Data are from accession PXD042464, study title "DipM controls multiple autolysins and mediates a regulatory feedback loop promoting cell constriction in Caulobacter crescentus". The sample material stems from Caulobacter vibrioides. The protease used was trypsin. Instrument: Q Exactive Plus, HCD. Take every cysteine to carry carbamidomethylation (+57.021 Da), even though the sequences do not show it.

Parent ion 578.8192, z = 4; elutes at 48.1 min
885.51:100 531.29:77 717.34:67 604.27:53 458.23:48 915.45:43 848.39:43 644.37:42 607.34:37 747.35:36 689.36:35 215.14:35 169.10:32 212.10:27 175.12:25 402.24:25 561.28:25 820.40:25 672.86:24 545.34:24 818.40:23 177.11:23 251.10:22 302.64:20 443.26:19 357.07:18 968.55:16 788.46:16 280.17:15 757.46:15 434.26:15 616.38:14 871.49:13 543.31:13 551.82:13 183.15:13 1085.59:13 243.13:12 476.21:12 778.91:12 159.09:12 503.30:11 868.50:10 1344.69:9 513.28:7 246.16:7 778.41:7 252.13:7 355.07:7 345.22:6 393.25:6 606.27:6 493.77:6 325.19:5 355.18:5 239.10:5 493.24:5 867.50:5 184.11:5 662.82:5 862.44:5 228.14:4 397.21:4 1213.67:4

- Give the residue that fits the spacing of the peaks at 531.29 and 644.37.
  It works out to 113.08, which fits leucine or isoleucine (L/I) (residue mass 113.08).

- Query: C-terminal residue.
  R (arginine).

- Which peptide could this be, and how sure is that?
  1. KSFGRIPEAVQMPNLIEVQR (99%)

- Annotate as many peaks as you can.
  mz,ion
175.12,y1
325.19,int(PNL)
402.24,y3
493.77,b9²⁺
513.28,y4-H2O
531.29,y4
543.31,b10²⁺
607.34,b11²⁺
644.37,y5
672.86,b12²⁺
757.46,y6
778.41,b14²⁺
778.91,b14²⁺ isotope
871.49,y7
968.55,y8
1213.67,b11
1344.69,b12
Likely co-fragmented peptide: EIPAWWEAR/2 at m/z 579.29, with b2 243.13, y2 246.16, y4 561.28, y5 747.35, y6 818.40, y7 915.45